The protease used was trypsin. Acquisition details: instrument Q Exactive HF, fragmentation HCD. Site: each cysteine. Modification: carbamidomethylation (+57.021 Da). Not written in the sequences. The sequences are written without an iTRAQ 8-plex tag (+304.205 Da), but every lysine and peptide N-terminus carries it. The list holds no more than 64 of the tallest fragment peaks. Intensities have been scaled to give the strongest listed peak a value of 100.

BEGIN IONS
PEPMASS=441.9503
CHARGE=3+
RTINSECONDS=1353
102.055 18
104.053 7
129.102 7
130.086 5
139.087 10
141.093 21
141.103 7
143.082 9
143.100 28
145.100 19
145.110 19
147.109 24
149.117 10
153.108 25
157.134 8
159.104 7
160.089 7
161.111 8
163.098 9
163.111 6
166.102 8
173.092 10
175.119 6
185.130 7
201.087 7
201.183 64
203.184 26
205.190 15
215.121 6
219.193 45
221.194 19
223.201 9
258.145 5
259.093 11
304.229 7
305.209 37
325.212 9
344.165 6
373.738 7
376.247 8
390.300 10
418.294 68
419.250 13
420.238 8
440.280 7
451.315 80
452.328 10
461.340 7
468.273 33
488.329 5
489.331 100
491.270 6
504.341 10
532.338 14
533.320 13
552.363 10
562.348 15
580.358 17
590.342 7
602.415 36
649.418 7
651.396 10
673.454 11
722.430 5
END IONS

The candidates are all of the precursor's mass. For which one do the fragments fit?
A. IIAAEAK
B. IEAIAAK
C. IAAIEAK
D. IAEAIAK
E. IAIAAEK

IAIAAEK, option E. b and y ions matched: 6 for A, 2 for B, 5 for C, 3 for D and 8 for E.

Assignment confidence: 0.99
Fragment annotation:
451.315,y1
580.358,y2
651.396,y3
722.430,y4
418.294,b1
489.331,b2
602.415,b3
673.454,b4
562.348,y2-H2O
390.300,a1
461.340,a2
102.055,imm E
305.209,intact tag